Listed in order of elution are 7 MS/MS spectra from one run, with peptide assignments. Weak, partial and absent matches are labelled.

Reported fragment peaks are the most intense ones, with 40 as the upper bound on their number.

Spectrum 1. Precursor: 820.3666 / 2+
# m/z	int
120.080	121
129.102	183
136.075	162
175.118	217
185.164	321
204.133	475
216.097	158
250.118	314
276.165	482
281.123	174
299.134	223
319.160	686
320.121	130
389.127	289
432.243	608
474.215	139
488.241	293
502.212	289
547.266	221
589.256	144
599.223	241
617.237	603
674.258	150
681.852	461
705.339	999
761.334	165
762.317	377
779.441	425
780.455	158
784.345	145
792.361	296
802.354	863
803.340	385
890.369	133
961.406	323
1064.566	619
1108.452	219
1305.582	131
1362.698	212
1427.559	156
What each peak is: 175.118 (y1+ +R), 276.165 (y2+ +T), 488.241 (y4+ +PN(deam)), 762.317 (y7+ +GGC(cam)), 890.369 (y8+ +Q), 961.406 (y9+ +A), 1108.452 (y10+ +M(ox)), 1427.559 (y13+ +DGF), 185.164 (a2+), 320.121 (int DGF), 120.080 (immonium F)
Leading candidate: VIDGFM(ox)AQGGC(cam)PN(deam)TR (90%)
Formula: C67H106N20O24S2; Order taken from the database: V1-I2, D3-F5, G9-C11, P12-N13

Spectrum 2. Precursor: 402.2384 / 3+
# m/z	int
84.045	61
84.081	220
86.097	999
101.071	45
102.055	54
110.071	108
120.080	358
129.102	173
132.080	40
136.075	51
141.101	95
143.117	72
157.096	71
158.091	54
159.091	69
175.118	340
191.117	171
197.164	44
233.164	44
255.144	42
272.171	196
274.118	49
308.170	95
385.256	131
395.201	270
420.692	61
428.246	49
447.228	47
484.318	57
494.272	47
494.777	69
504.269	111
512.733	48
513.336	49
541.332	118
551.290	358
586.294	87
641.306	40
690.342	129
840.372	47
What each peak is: 175.118 (y1+ +R), 395.201 (y3+ +GY), 494.272 (y4+ +V), 551.290 (y5+ +G), 428.246 (b3+ +KLE(cam)), 541.332 (b4+ +I), 158.091 (y1-NH3+), 513.336 (a4+), 129.102 (int GV-CO), 157.096 (int GV), 84.081 (immonium K-NH3), 86.097 (immonium L/I), 136.075 (immonium Y)
Leading candidate: KLE(cam)IIGVGYR (50%); (cam)-KLEIIGVGYR (10%); K(cam)LEIIGVGYR (10%)
Positional isomers that this scan does not fully resolve.

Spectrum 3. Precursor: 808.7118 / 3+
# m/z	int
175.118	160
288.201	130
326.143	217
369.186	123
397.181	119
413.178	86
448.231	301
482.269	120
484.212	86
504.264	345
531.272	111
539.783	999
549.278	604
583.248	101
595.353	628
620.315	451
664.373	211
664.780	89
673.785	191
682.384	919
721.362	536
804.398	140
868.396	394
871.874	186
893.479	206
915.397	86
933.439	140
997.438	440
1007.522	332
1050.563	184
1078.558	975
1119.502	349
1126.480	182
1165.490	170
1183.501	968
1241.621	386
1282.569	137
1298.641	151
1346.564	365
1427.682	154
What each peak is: none made
Leading candidate: unknown

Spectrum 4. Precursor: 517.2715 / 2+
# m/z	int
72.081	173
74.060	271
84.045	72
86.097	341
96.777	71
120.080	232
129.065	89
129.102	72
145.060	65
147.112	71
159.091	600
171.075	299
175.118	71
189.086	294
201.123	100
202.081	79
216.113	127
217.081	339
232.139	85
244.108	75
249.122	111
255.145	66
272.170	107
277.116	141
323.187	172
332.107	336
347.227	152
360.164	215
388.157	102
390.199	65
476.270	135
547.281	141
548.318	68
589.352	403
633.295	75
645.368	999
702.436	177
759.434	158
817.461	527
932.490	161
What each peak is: none made
Leading candidate: no confident match

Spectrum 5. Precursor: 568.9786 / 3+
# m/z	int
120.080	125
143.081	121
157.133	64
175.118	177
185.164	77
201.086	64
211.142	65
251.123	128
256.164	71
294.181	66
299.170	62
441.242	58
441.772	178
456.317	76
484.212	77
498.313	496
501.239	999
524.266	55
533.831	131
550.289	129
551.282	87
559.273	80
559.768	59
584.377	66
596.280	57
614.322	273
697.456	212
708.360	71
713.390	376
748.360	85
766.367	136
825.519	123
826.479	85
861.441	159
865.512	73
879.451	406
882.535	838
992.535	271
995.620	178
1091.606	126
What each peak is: none made
Leading candidate: no confident match

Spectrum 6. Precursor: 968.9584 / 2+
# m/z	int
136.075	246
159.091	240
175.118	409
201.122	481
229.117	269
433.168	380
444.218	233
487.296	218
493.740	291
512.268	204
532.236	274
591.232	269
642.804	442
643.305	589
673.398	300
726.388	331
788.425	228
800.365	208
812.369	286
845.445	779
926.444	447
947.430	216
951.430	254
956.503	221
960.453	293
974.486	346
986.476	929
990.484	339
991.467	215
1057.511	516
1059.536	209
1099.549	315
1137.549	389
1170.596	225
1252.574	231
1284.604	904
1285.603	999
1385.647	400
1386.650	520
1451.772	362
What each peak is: 990.484 (y9+), 1137.549 (y10+ +F), 800.365 (b7+), 947.430 (b8+ +F), 960.453 (precursor-NH3++)
Leading candidate: KGENFSHFGPEANLFDK (50%)

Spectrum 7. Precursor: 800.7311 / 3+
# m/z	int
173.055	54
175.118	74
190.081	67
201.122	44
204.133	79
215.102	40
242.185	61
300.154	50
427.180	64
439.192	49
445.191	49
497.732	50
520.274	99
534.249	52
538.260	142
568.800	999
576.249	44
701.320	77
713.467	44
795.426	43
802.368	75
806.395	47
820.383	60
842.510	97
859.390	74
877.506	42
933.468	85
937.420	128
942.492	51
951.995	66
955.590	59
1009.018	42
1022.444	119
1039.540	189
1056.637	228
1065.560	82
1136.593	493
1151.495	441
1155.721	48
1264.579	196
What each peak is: none made
Leading candidate: unassigned

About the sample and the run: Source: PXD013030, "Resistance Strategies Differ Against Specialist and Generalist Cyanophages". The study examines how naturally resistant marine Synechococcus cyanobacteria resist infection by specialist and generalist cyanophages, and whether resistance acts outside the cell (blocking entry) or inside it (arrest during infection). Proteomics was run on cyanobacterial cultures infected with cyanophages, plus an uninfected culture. Recorded for this sample: organism: Synechococcus; treatment: cyanophage infection. Proteolytic enzyme: trypsin. Spectra were acquired by HCD fragmentation; the instrument was Q Exactive.